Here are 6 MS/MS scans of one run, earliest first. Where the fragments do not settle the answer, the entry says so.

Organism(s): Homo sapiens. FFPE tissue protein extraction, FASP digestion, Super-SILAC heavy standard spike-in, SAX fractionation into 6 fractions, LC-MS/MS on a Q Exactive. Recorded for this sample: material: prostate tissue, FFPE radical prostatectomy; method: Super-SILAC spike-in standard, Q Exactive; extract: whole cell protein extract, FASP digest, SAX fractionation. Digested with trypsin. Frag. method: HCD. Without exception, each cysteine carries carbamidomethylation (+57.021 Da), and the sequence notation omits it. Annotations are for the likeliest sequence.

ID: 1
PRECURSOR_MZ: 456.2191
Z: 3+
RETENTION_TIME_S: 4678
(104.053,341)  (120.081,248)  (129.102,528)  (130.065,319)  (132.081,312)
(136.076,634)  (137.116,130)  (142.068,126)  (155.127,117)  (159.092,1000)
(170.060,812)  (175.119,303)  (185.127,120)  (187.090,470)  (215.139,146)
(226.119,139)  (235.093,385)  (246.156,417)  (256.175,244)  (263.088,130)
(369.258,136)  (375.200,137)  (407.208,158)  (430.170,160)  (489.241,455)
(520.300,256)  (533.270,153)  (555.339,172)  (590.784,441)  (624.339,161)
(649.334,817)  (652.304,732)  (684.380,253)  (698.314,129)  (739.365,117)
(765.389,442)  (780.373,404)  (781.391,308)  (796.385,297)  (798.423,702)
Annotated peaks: 175.119 [y1 +R] | 246.156 [y2 +A] | 375.200 [y3 +E] | 489.241 [y4 +N] | 652.304 [y5 +Y] | 765.389 [y6 +L] | 533.270 [y9 2+ +GDK] | 590.784 [y10 2+ +N(deam)] | 698.314 [b6-NH3] | 136.076 [imm(Y)] | 159.092 [imm(W)]
Possible peptides:
#1 WN(deam)GDKLYNEAR (99%)
Elemental formula: C60H87N17O20; Intensity explained: 36%; Protein's organism: Homo sapiens

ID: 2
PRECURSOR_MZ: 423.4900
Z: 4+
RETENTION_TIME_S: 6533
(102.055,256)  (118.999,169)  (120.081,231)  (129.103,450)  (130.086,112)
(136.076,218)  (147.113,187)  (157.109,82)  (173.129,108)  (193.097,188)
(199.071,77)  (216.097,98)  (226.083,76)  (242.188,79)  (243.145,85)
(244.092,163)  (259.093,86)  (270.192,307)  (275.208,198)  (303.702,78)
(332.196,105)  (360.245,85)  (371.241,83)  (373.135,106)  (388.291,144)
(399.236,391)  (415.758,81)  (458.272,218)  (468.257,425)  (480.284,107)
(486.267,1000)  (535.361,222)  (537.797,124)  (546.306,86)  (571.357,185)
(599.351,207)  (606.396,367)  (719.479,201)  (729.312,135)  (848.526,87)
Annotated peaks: 147.113 [y1 +K] | 275.208 [y2 +K] | 388.291 [y3 +L] | 535.361 [y4 +F] | 606.396 [y5 +A] | 303.702 [y5 2+] | 719.479 [y6 +I] | 360.245 [y6 2+] | 848.526 [y7 +E] | 270.192 [b2 +RI] | 399.236 [b3 +E] | 486.267 [b4 +S] | 599.351 [b5 +L] | 129.103 [y1-H2O] | 130.086 [y1-NH3] | 415.758 [y7-H2O 2+] | 480.284 [y8-H2O 2+] | 537.797 [y9-H2O 2+] | 468.257 [b4-H2O] | 371.241 [a3] | 458.272 [a4] | 571.357 [a5] | 242.188 [int(LK)] | 259.093 [int(EE)] | 332.196 [int(IAF)] | 102.055 [imm(E)] | 120.081 [imm(F)]
Possible peptides:
#1 RIESLN(deam)EEIAFLKK (80%)
#2 RIESLNEEIAFLKK at M+1 (20%)
Protein's organism: Homo sapiens

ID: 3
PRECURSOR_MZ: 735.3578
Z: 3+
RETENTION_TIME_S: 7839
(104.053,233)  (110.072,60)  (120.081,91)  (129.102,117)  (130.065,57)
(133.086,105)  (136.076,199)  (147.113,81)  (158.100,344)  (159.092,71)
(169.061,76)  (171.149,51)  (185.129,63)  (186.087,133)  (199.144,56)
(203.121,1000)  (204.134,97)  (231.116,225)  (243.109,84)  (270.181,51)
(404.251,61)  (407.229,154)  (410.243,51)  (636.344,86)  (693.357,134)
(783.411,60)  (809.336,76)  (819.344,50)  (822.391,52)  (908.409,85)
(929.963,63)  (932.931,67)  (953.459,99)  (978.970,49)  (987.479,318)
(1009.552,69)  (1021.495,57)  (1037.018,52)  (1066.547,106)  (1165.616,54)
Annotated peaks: 147.113 [y1 +K] | 204.134 [y2 +G] | 404.251 [y4 +SI] | 953.459 [y9] | 1066.547 [y10 +I] | 1165.616 [y11 +V] | 929.963 [y17 2+] | 987.479 [y18 2+ +N(deam)] | 1037.018 [y19 2+ +V] | 231.116 [b2 +MV] | 129.102 [y1-H2O] | 978.970 [y18-NH3 2+] | 203.121 [a2] | 186.087 [int(GQ)] | 104.053 [imm(M)] | 110.072 [imm(H)]
Possible peptides:
#1 MVN(deam)GQEELHVISMETTSIGK (90%)
Elemental formula: C92H154N24O34S2; Intensity explained: 56%; Protein's organism: Homo sapiens

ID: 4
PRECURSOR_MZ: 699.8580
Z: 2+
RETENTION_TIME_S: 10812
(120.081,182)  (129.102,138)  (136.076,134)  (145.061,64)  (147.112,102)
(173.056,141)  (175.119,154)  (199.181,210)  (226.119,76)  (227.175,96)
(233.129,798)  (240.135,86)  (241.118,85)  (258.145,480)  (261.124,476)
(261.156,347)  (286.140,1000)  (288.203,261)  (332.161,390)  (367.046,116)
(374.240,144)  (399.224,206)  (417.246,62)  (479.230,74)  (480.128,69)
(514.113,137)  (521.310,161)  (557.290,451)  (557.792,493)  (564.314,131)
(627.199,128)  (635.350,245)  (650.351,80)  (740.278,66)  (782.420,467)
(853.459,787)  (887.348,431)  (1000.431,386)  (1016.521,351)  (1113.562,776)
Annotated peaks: 175.119 [y1 +R] | 288.203 [y2 +L] | 417.246 [y3 +E] | 564.314 [y4 +F] | 635.350 [y5 +A] | 782.420 [y6 +F] | 853.459 [y7 +A] | 1016.521 [y8 +Y] | 557.290 [y9 2+ +P] | 173.056 [b2 +N(deam)G] | 286.140 [b3 +I] | 145.061 [a2] | 258.145 [a3] | 233.129 [int(PY-CO)] | 261.124 [int(PY)] | 332.161 [int(PYA)] | 479.230 [int(PYAF)] | 120.081 [imm(F)] | 136.076 [imm(Y)] | 557.792 [y9 2+ isotope]
Possible peptides:
#1 N(deam)GIPYAFAFELR (99%)
Elemental formula: C67H95N15O18; Intensity explained: 65%; Protein's organism: Homo sapiens

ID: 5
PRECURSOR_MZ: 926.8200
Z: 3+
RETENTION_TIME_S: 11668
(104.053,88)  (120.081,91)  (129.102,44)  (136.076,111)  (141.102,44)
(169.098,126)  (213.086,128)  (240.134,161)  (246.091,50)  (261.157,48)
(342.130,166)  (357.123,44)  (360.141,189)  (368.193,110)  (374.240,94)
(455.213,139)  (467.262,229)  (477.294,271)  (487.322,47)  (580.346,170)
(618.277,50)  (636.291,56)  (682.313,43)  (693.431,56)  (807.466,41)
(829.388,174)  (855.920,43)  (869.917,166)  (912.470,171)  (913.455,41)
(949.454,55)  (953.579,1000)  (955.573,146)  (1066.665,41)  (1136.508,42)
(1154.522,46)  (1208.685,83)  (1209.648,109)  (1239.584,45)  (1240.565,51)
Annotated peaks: 261.157 [y2 +NK] | 374.240 [y3 +L] | 487.322 [y4 +I] | 953.579 [y9] | 477.294 [y9 2+] | 1066.665 [y10 +I] | 360.141 [b3 +ETE] | 636.291 [b5 +LY] | 129.102 [y1-H2O] | 213.086 [b2-H2O] | 342.130 [b3-H2O] | 455.213 [b4-H2O] | 618.277 [b5-H2O] | 141.102 [int(PA-CO)] | 169.098 [int(PA)] | 240.134 [int(PAA)] | 246.091 [int(MN)] | 368.193 [int(PAAQ)] | 467.262 [int(PAAQV)] | 580.346 [int(PAAQVI)] | 104.053 [imm(M)] | 136.076 [imm(Y)]
Possible peptides:
#1 ETELYQYNILQMNAIPAAQVILNK at M+1 (30%)
#2 ETELYQYNILQMN(deam)AIPAAQVILNK (20%)
#3 ETELYQYNILQ(deam)MNAIPAAQVILNK (20%)
#4 ETELYQYN(deam)ILQMNAIPAAQVILNK (10%)
Protein's organism: Homo sapiens

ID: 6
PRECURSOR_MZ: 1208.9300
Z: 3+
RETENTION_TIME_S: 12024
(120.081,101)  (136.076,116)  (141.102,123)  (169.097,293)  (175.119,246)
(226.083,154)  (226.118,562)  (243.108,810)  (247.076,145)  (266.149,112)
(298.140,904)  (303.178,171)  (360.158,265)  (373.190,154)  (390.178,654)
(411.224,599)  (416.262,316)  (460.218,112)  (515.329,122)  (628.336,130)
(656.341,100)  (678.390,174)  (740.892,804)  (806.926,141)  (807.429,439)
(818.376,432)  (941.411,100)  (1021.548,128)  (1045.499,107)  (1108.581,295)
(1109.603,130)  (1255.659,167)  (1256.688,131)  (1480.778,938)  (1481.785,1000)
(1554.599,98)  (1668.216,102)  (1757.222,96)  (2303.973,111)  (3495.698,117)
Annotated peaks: 175.119 [y1 +R] | 303.178 [y2 +Q] | 416.262 [y3 +I] | 515.329 [y4 +V] | 678.390 [y5 +Y] | 807.429 [y6 +E] | 1021.548 [y8 +TI] | 1108.581 [y9 +S] | 1255.659 [y10 +F] | 628.336 [y10 2+] | 1480.778 [y12 +PQ] | 740.892 [y12 2+] | 243.108 [b2 +NQ] | 390.178 [b3 +F] | 818.376 [b7] | 1045.499 [b10 +GGI] | 226.083 [b2-NH3] | 141.102 [int(PA-CO)] | 169.097 [int(PA)] | 226.118 [int(QP)] | 266.149 [int(PPA)] | 298.140 [int(PAE)] | 411.224 [int(PAEL)] | 460.218 [int(PQFS)] | 120.081 [imm(F)] | 136.076 [imm(Y)] | 1481.785 [y12 isotope]
Possible peptides:
#1 NQFPPAYGGISEVNQPAELMPQFSTIEYVIQR at M+1 (50%)
#2 NQFPPAYGGISEVN(deam)QPAELMPQFSTIEYVIQR (25%)
#3 NQFPPAYGGISEVNQ(deam)PAELMPQFSTIEYVIQR (15%)
Protein's organism: Homo sapiens